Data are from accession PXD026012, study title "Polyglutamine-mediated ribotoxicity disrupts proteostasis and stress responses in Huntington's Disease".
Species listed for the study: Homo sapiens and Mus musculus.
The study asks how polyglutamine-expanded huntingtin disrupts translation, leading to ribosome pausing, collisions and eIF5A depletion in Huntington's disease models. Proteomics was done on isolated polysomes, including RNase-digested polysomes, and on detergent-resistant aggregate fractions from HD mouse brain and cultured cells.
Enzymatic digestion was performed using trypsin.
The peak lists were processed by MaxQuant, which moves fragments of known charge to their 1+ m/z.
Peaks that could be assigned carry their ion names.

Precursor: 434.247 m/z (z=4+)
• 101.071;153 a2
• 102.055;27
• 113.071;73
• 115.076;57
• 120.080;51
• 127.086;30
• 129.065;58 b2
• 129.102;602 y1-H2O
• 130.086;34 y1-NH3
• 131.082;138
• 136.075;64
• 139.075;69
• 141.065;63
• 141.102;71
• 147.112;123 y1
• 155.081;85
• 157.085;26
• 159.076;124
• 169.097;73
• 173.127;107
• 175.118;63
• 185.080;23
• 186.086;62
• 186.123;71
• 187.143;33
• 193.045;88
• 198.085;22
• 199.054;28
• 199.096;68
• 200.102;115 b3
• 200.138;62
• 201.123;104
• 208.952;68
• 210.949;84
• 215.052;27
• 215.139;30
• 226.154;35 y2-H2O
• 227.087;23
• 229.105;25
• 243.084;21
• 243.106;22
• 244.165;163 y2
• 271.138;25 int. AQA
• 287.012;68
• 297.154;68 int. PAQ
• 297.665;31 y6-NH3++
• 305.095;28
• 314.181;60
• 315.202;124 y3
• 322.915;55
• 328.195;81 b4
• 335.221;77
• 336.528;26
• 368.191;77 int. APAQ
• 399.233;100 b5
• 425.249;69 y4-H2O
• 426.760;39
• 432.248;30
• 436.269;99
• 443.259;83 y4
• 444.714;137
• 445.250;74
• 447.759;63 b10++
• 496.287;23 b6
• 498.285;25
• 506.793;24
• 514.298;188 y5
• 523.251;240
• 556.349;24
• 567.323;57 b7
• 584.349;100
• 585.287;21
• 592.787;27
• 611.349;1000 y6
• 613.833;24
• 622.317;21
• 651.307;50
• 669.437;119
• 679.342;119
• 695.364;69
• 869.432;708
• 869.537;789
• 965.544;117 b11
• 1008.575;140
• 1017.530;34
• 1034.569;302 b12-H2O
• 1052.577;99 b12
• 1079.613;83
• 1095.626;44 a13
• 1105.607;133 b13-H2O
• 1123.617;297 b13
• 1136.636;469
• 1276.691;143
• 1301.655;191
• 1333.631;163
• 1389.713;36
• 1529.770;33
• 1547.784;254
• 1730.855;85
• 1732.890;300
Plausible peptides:
* AGAKAPAKAQASAPAQAPK (99%)
Modifications: none; Molecular formula: C75H128N24O23; Matched intensity: 38%; Bond coverage: 15 of 18; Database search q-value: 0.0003; Source protein: Large ribosomal subunit protein eL29 (Rpl29, P47915); Order not shown by the fragments: A1-G2, K8-Q10